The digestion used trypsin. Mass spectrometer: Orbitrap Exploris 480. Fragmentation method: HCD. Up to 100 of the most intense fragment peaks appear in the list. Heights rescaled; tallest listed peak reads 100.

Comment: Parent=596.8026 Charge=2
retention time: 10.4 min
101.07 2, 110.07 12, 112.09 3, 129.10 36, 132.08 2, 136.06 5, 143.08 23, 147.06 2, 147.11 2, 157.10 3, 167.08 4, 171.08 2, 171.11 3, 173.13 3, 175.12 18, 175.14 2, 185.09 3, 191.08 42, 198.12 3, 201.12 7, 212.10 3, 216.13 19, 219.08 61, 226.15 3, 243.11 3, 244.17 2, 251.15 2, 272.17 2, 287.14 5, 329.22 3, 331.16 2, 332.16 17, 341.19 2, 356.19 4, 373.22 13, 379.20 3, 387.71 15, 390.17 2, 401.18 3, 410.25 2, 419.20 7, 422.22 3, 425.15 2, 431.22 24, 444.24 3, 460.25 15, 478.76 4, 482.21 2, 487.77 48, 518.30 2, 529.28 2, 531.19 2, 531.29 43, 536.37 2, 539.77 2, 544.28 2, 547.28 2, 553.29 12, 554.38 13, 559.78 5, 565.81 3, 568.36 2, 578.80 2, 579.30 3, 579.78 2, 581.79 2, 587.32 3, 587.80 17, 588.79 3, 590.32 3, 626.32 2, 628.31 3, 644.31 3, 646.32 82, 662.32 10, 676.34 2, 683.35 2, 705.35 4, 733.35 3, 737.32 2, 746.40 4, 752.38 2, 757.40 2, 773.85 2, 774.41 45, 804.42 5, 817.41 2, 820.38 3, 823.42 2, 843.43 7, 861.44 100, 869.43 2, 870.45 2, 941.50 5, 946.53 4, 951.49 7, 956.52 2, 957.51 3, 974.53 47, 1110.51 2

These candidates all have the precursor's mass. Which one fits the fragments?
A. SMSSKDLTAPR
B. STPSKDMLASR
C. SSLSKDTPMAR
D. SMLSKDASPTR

Candidate D.

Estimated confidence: 99%
Fragment matches:
- 175.12: y1
- 373.22: y3
- 460.25: y4
- 531.29: y5
- 646.32: y6
- 774.41: y7
- 387.71: y7++
- 861.44: y8
- 431.22: y8++
- 974.53: y9
- 487.77: y9++
- 553.29: y10++
- 219.08: b2
- 332.16: b3
- 419.20: b4
- 547.28: b5
- 662.32: b6
- 733.35: b7
- 820.38: b8
- 356.19: y3-NH3
- 628.31: y6-H2O
- 379.20: y7-NH3++
- 843.43: y8-H2O
- 422.22: y8-H2O++
- 956.52: y9-H2O
- 957.51: y9-NH3
- 478.76: y9-H2O++
- 544.28: y10-H2O++
- 401.18: b4-H2O
- 529.28: b5-H2O
- 644.31: b6-H2O
- 191.08: a2
- 587.80: prec-H2O++
- 157.10: SP-CO internal
- 167.08: SP-H2O internal
- 173.13: LS-CO internal
- 185.09: SP internal
- 198.12: SK-H2O internal
- 201.12: LS internal
- 216.13: SK internal
- 329.22: LSK internal
- 331.16: SKD internal
- 112.09: immonium R-NH3